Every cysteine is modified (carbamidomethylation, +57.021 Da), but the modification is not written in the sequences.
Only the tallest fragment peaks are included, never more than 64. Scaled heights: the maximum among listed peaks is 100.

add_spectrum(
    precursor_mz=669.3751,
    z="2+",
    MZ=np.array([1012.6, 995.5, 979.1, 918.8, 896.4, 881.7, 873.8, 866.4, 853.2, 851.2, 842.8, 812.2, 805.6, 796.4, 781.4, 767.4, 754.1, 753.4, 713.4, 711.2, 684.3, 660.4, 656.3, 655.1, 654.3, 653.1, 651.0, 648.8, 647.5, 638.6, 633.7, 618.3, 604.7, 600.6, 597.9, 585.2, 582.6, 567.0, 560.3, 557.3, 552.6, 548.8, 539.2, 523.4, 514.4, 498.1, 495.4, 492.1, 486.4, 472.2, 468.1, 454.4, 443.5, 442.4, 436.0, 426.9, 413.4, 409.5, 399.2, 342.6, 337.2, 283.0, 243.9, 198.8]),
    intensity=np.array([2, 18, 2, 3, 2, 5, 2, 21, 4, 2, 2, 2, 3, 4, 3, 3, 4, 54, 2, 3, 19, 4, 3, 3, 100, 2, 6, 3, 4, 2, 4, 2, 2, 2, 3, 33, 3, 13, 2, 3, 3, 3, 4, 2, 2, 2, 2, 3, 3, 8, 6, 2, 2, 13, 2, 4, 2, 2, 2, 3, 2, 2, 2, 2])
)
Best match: VSGVEIVPDPVAR
Assignment confidence: 0.99
Modified residues: none; Error: +0.4 ppm; Bonds covered: 6 of 12; Species: Oryza sativa; Neutral mass: 1336.736 Da
Marked peaks: y_4 442.4 | y_4 13C 443.5 | b_5 472.2 | b_6 585.2 | y_6 654.3 | y_6 13C 655.1 | b_7 684.3 | y_7 753.4 | b_8 781.4 | y_8 866.4 | b_9 896.4 | y_9 995.5

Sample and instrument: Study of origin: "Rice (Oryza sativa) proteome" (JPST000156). The sample analysed here came from Oryza sativa. Experimental condition: material: undifferentiated cultured cells; extract: tryptic digest; fraction: SCX fraction 2. Enzyme: trypsin. Acquired on LTQ Orbitrap. Low-resolution MS/MS; allow 0.5 m/z on fragment masses.